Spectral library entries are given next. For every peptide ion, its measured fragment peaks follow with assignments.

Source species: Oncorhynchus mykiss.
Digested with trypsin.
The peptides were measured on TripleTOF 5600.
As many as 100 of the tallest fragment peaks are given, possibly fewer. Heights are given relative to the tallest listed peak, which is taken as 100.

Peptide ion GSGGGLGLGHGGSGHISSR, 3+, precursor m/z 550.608
213.112	4	?
224.066	2	?
241.096	5	b4-H2O
253.096	2	?
257.161	6	?
259.106	7	b4
262.151	3	y2
270.145	2	?
281.088	4	?
285.155	5	int. GGGL
298.117	7	b5-H2O
300.165	2	y5²⁺
308.168	2	?
314.181	5	?
316.127	4	b5
327.164	4	?
337.202	6	?
342.175	3	?
344.189	2	?
349.183	21	y3
353.222	2	?
365.194	7	int. GLGH
366.179	2	?
368.168	2	?
370.246	3	?
372.190	3	y7²⁺
383.201	5	?
384.189	4	?
393.187	2	?
394.169	3	?
396.159	3	?
401.215	10	a6
407.870	3	?
411.198	15	b6-H2O
422.215	2	?
427.271	4	?
429.215	13	b6
437.248	2	?
445.569	3	?
450.209	2	?
451.197	3	?
455.264	2	?
462.265	19	y4
464.577	3	?
468.225	4	b7-H2O
483.228	3	?
483.584	8	y16³⁺
497.746	21	b13²⁺
502.592	22	y17³⁺
508.737	17	?
509.251	4	?
517.251	3	b14-H2O²⁺
525.596	2	?
526.254	38	b14²⁺
529.304	3	?
531.602	13	y18³⁺
535.298	2	?
538.599	4	?
538.930	17	?
544.604	17	parent-H2O³⁺
564.322	2	?
566.266	2	?
580.784	3	?
581.308	5	b8-H2O
582.798	12	y12²⁺
590.246	2	?
592.317	4	?
593.786	4	?
596.311	2	?
599.320	7	b8
602.303	10	y13-H2O²⁺
602.792	2	y13-NH3²⁺
611.308	100	y13²⁺
621.345	4	?
649.343	5	?
656.345	8	b9
667.852	18	y14²⁺
687.354	3	y15-H2O²⁺
696.361	23	y15²⁺
724.872	29	y16²⁺
732.353	2	?
743.380	10	y7
753.382	87	y17²⁺
800.404	23	y8
822.397	2	?
839.414	3	y9-H2O
840.386	4	y9-NH3
850.426	3	b11
855.438	3	?
857.423	88	y9
873.426	3	?
907.444	3	b12
983.494	3	?
994.484	15	b13
1044.507	2	?
1051.508	29	b14
1157.580	2	?
1164.578	3	y12
1221.612	6	y13
1392.711	3	?
Reliability: high

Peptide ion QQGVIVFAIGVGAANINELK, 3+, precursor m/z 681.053
201.119	2	?
207.031	3	?
210.090	2	?
213.147	3	?
214.113	3	?
215.140	9	?
216.100	3	?
217.077	3	?
219.112	3	int. FA
227.173	8	?
228.136	6	int. NI
240.099	8	b2-NH3
242.154	9	?
244.102	5	?
257.119	8	?
260.198	6	y2
289.159	8	?
297.119	8	b3-NH3
310.210	5	?
328.229	7	?
342.179	6	int. NIN
357.182	7	?
368.182	5	?
382.205	6	?
386.711	5	?
389.236	4	y3
396.191	23	b4-NH3
402.241	7	?
413.216	7	b4
422.240	11	?
423.306	5	?
431.268	5	int. IVFA
451.736	4	?
452.272	4	?
460.741	5	?
470.271	4	?
471.223	4	int. NINE
486.255	4	y4-NH3
488.280	4	?
492.224	9	?
497.309	8	?
503.283	10	y4
509.273	15	b5-NH3
526.302	10	b5
542.262	4	?
549.315	14	?
608.348	15	b6-NH3
609.320	6	?
616.366	9	y5
625.373	27	b6
626.343	8	?
628.356	5	?
670.320	4	?
700.404	6	?
730.409	18	y6
735.408	8	?
744.395	6	?
754.430	9	b7-H2O
755.409	6	b7-NH3
772.426	23	b7
792.419	45	?
801.444	27	y7
809.385	5	?
815.495	5	?
825.455	8	b8-H2O
826.445	10	b8-NH3
843.474	52	b8
844.459	14	?
872.487	14	y8
903.429	5	?
912.480	4	y9-NH3
920.468	45	?
929.498	100	y9
956.562	4	b9
995.554	4	b10-H2O
996.575	4	?
1013.572	20	b10
1013.588	6	?
1028.569	16	y10
1033.562	14	?
1067.563	3	?
1068.592	3	?
1085.594	42	y11
1087.589	3	?
1089.540	3	?
1117.554	2	?
1118.597	2	?
1134.588	29	?
1135.611	23	?
1175.609	3	?
1199.640	2	?
1247.692	3	?
1251.714	2	y13-H2O
1269.678	3	?
1290.618	2	?
1360.663	2	?
1425.778	2	b15
Reliability: high